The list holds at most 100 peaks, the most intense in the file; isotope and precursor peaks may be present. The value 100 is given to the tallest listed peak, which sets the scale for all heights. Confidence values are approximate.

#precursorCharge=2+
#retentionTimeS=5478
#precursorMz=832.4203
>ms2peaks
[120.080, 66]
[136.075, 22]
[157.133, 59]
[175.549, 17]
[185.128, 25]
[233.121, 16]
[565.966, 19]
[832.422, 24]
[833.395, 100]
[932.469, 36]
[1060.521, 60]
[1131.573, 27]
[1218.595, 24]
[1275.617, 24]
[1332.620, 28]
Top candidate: AIFGGSAQVSELEAER
Estimated probability: 90%
PTMs: none
Chemical formula: C71H114N20O26
Precursor mass error: +2.8 ppm
Matched intensity: 63%
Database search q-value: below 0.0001
Neutral mass: 1662.826 Da
Residues whose order the peaks leave open: A1-I2, F3-G4, V9-R16
Matched peaks: 932.469: y8, 1060.521: y9, 1131.573: y10, 1218.595: y11, 1275.617: y12, 185.128: b2, 157.133: a2, 832.422: p²⁺, 120.080: Imm-F

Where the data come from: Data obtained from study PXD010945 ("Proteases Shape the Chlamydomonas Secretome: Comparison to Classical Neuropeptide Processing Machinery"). The biological source of the sample is Chlamydomonas reinhardtii. Recorded for this sample: material: soluble secretome of mating gametes; extract: SDS-PAGE gel slice, tryptic digest. The digest was prepared with trypsin. Measured on Orbitrap Fusion.